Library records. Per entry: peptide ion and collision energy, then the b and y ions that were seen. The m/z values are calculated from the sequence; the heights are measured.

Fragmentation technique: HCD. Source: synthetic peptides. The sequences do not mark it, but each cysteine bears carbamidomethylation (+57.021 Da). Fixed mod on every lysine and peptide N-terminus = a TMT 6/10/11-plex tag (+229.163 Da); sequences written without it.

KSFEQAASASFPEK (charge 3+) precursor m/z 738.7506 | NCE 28
301.689 [0.26] "y3++"
337.734 [0.01] "b2++"
375.223 [0.08] "y4++"
376.276 [0.15] "y1"
411.268 [0.02] "b3++"
475.789 [0.12] "b4++"
505.318 [0.05] "y2"
539.818 [0.23] "b5++"
575.337 [0.38] "b6++"
587.428 [0.01] "b1"
602.371 [1.00] "y3"
610.856 [0.54] "b7++"
654.372 [0.43] "b8++"
689.890 [0.38] "b9++"
733.406 [0.73] "b10++"
749.440 [0.19] "y4"
806.940 [0.23] "b11++"
836.472 [0.20] "y5"
907.509 [0.08] "y6"
950.571 [0.02] "b4"
994.541 [0.11] "y7"
1065.578 [0.05] "y8"
1078.630 [0.01] "b5"
1136.615 [0.02] "y9"
1149.667 [0.01] "b6"
1220.704 [0.02] "b7"
1465.805 [0.01] "b10"

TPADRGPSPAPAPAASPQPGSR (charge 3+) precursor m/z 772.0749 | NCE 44
175.119 [0.62] "y1"
262.151 [0.09] "y2"
319.172 [0.06] "y3"
331.218 [1.00] "b1"
385.722 [0.14] "b5++"
400.206 [0.23] "y8++"
414.232 [0.05] "b6++"
416.225 [0.86] "y4"
462.759 [0.03] "b7++"
484.251 [0.14] "y10++"
499.308 [0.20] "b3"
506.275 [0.11] "b8++"
544.284 [0.05] "y5"
554.801 [0.06] "b9++"
568.296 [0.05] "y12++"
590.320 [0.35] "b10++"
614.335 [0.63] "b4"
638.846 [0.15] "b11++"
641.337 [0.71] "y6"
674.365 [0.42] "b12++"
722.891 [0.08] "b13++"
728.369 [0.35] "y7"
758.409 [0.20] "b14++"
770.436 [0.05] "b5"
793.928 [0.09] "b15++"
799.406 [0.35] "y8"
827.457 [0.05] "b6"
837.444 [0.06] "b16++"
850.945 [0.14] "y18++"
870.443 [0.31] "y9"
908.458 [0.03] "y19++"
967.496 [0.83] "y10"
992.503 [0.09] "y21++"
1011.542 [0.05] "b8"
1038.533 [0.22] "y11"
1070.553 [0.03] "b21++"
1108.595 [0.03] "b9"
1135.585 [0.62] "y12"
1179.632 [0.08] "b10"
1206.623 [0.12] "y13"
1276.685 [0.02] "b11"
1303.675 [0.26] "y14"
1347.722 [0.05] "b12"
1390.707 [0.06] "y15"
1487.760 [0.09] "y16"
1544.782 [0.11] "y17"

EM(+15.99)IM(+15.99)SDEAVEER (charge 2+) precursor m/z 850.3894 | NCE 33
175.119 [0.64] "y1"
304.162 [1.00] "y2"
359.213 [0.50] "b1"
433.204 [0.07] "y3"
506.248 [0.14] "b2"
603.310 [0.29] "y5"
619.332 [0.07] "b3"
732.352 [0.64] "y6"
766.368 [0.07] "b4"
847.379 [0.07] "y7"
934.411 [0.07] "y8"

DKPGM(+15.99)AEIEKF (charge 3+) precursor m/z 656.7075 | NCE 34
166.086 [0.03] "y1"
345.197 [1.00] "b1"
351.731 [0.71] "b2++"
400.258 [0.09] "b3++"
428.768 [0.27] "b4++"
502.286 [0.22] "b5++"
523.344 [0.49] "y2"
537.805 [0.11] "b6++"
602.326 [0.50] "b7++"
633.834 [0.04] "y9++"
652.387 [0.58] "y3"
658.868 [0.11] "b8++"
702.455 [0.15] "b2"
723.389 [0.08] "b9++"
765.471 [0.34] "y4"
812.463 [0.10] "y10++"
856.529 [0.03] "b4"
894.513 [0.15] "y5"
965.551 [0.17] "y6"
1203.644 [0.15] "b7"
1266.660 [0.04] "y9"

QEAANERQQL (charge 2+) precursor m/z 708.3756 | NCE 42
132.102 [0.11] "y1"
358.229 [0.87] "b1"
487.271 [0.99] "b2"
514.770 [0.67] "b7++"
544.320 [0.57] "y4"
558.308 [1.00] "b3"
629.346 [0.99] "b4"
642.828 [0.17] "b9++"
673.363 [0.11] "y5"
743.389 [0.82] "b5"
787.406 [0.09] "y6"
858.443 [0.24] "y7"
872.431 [0.57] "b6"
929.480 [0.60] "y8"
1058.522 [0.43] "y9"

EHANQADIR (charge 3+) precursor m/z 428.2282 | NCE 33
175.119 [0.22] "y1"
248.639 [0.47] "b2++"
284.158 [0.15] "b3++"
288.203 [1.00] "y2"
341.180 [0.29] "b4++"
359.213 [0.21] "b1"
403.230 [0.15] "y3"
405.209 [0.16] "b5++"
474.267 [0.11] "y4"
496.272 [0.40] "b2"
498.241 [0.11] "b7++"
567.309 [0.10] "b3"
602.326 [0.15] "y5"
681.352 [0.10] "b4"
716.369 [0.13] "y6"
787.406 [0.04] "y7"